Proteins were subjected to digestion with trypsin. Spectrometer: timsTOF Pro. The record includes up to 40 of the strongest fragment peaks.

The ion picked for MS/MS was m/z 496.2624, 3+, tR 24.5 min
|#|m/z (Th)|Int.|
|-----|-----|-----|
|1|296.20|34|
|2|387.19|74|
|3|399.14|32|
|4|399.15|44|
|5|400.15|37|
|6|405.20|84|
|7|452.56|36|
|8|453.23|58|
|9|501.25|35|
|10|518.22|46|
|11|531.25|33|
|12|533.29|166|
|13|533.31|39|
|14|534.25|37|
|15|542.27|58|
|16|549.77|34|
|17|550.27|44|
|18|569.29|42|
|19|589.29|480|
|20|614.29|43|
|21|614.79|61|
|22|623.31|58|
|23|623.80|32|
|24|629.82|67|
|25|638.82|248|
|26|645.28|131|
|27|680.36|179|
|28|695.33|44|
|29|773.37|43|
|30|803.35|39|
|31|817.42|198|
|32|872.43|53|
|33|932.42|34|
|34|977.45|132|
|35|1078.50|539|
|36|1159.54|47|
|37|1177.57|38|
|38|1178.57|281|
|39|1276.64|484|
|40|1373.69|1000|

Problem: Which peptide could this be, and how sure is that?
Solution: LPVVTC[Carbamidomethyl]HFKEEK (prob. 0.99)

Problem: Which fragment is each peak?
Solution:
405.20,y3
533.29,y4
680.36,y5
817.42,y6
977.45,y7
1078.50,y8
1177.57,y9
589.29,y9++
1276.64,y10
638.82,y10++
1373.69,y11
387.19,y3-H2O
629.82,y10-H2O++

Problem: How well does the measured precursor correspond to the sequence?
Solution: The calculated m/z is 496.2623, so the error is +0.3 ppm.

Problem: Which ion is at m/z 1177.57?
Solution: The peak at m/z 1177.57 belongs to y9, i.e. the last 9 residues (VTCHFKEEK), charge 1+.

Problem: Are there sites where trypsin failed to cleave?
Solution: 1 altogether: after K9.

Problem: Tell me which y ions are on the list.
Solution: y3, y4, y5, y6, y7, y8, y9, y10 and y11.